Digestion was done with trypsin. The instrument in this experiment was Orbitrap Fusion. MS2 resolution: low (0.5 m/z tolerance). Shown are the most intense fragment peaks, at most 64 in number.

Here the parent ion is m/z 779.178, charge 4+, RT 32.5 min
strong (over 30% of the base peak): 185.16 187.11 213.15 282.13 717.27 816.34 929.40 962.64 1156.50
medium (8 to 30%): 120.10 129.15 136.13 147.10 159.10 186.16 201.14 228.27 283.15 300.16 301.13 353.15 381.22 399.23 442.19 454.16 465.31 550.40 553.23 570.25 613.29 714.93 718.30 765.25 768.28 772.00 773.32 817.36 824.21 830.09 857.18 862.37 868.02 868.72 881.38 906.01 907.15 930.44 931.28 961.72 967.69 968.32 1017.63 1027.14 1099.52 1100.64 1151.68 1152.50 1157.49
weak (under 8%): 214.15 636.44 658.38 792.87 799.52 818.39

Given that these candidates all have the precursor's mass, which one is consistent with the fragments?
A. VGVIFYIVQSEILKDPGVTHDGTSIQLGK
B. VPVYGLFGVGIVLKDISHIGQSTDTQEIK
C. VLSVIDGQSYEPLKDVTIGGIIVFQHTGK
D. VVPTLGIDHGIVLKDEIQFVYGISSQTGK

C
b and y ions that find a matching peak: 6 for A, 1 for B, 23 for C and 5 for D.

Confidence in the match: 99%
Fragment annotation:
120.10  imm(F)
136.13  imm(Y)
147.10  y1
185.16  a2
213.15  b2
282.13  b3-18
300.16  b3
381.22  b4-18
399.23  b4
442.19  y4
465.31  y8^2
550.40  y10^2
553.23  y5-17
570.25  y5
717.27  y6
718.30  y6 13C
765.25  b14^2
768.28  y21^3
792.87  y15^2
816.34  y7
817.36  y7 13C
857.18  y16^2
881.38  b9-18
906.01  y25^3
929.40  y8
930.44  y8 13C
1017.63  y19-18^2
1099.52  y10
1100.64  y10 13C
1151.68  y21^2
1156.50  y11
1157.49  y11 13C